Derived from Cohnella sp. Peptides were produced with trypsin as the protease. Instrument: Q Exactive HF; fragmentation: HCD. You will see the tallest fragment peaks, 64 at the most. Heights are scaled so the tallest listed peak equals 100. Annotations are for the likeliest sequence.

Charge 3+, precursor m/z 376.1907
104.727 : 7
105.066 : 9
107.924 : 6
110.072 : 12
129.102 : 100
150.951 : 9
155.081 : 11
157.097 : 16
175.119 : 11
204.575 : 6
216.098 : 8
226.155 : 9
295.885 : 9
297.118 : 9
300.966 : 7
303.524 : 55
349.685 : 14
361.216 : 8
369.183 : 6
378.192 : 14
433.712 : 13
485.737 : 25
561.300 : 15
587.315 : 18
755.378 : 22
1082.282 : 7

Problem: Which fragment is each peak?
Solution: 175.119 is y1, 561.300 is y5, 349.685 is y6^2, 755.378 is y7, 378.192 is y7^2, 485.737 is y9^2, 157.097 is b2, 369.183 is y7-H2O^2, 433.712 is y8-NH3^2, 129.102 is a2, 216.098 is internal-SQ, 110.072 is imm. H

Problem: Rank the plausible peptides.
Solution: GVSQGHSDAIR (98%)